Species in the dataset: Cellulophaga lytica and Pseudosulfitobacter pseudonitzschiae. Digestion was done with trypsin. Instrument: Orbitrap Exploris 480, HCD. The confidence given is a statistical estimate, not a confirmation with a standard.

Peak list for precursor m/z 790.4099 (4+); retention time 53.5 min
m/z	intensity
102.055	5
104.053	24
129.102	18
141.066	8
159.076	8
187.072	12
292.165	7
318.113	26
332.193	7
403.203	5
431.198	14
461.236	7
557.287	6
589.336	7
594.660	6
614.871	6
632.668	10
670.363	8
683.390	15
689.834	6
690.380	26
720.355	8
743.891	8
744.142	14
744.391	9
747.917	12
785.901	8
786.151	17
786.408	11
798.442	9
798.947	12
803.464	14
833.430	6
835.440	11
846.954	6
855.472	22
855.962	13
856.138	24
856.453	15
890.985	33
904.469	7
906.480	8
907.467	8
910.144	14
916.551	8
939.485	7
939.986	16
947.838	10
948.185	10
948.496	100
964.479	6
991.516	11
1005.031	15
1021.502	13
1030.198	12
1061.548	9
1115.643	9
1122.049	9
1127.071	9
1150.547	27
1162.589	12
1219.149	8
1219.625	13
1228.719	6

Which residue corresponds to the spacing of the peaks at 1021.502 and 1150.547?
They sit 129.045 apart, and that matches glutamate (E) (residue mass 129.043).

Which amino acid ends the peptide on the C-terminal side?
Residue: lysine (K).

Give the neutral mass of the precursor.
Mass (neutral) 3157.610 Da, computed as (m/z − 1.00728) × 4.

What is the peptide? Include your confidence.
ADMLYKLADEIDANTEHLAQLLTKEQGK
Reliability: 0.99

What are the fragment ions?
102.055 E immonium, 104.053 M immonium, 129.102 y1-H2O, 159.076 a2, 187.072 b2, 292.165 internal YK, 318.113 b3, 332.193 y3, 403.203 a4, 431.198 b4, 461.236 y4, 589.336 y5, 614.871 y11²⁺, 632.668 y17³⁺, 670.363 y18³⁺, 683.390 y12²⁺, 689.834 b12²⁺, 690.380 y6, 743.891 y26⁴⁺, 744.142 y26⁴⁺ isotope, 744.391 y26⁴⁺ 2nd isotope, 747.917 y13²⁺, 785.901 p-H2O⁴⁺, 786.151 p-NH3⁴⁺, 786.408 p-NH3⁴⁺ isotope, 798.442 y14²⁺, 798.947 y14²⁺ isotope, 803.464 y7, 835.440 b7, 846.954 y15-NH3²⁺, 855.472 y15²⁺, 890.985 y16²⁺, 906.480 b8, 910.144 y24³⁺, 916.551 y8, 939.485 y17-H2O²⁺, 939.986 y17-NH3²⁺, 947.838 y25³⁺, 948.496 y17²⁺, 991.516 y26³⁺, 1005.031 y18²⁺, 1021.502 b9, 1115.643 y10, 1122.049 b20²⁺, 1127.071 y20²⁺, 1150.547 b10, 1162.589 y21²⁺, 1219.149 y22²⁺, 1228.719 y11